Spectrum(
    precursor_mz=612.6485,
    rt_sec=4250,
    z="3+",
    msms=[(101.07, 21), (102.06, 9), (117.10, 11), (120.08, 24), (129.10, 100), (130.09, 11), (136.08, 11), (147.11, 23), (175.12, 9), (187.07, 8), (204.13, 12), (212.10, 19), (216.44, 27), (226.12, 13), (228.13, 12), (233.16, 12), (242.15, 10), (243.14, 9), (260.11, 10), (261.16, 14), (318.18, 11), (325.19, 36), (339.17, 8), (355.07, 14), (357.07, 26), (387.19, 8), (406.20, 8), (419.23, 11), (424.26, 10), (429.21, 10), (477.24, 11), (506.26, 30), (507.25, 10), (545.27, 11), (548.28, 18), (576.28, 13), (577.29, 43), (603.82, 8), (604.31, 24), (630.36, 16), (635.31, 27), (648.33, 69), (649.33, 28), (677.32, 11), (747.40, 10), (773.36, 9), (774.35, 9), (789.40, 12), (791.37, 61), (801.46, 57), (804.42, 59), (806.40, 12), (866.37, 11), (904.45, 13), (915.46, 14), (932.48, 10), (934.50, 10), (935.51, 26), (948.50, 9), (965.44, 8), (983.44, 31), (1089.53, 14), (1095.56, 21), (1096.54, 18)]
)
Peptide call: NKGEFTNLQGVAASTNGK (confidence 99%)
Modifications: none | Matched intensity: 56% | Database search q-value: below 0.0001 | Protein's organism: Homo sapiens
Assigned peaks: 147.11: y1 | 204.13: y2 | 318.18: y3 | 419.23: y4 | 506.26: y5 | 577.29: y6 | 648.33: y7 | 747.40: y8 | 804.42: y9 | 932.48: y10 | 243.14: b2 | 429.21: b4 | 576.28: b5 | 677.32: b6 | 339.17: b6^2 | 791.37: b7 | 904.45: b8 | 1089.53: b10 | 545.27: b10^2 | 129.10: y1-H2O | 130.09: y1-NH3 | 915.46: y10-NH3 | 226.12: b2-NH3 | 773.36: b7-H2O | 387.19: b7-H2O^2 | 649.33: a6 | 187.07: internal-GE | 228.13: internal-NL | 242.15: internal-LQ | 101.07: immonium Q | 102.06: immonium E | 120.08: immonium F

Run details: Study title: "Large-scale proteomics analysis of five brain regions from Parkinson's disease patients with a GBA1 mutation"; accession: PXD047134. Species sampled: Homo sapiens. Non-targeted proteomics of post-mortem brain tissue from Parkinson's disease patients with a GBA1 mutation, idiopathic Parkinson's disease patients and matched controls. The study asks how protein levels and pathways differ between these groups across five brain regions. Experimental condition: material: brain tissue; clinical group: idiopathic Parkinson's disease. The proteins underwent trypsin digestion. Spectra were acquired by HCD fragmentation; the instrument was Q Exactive HF.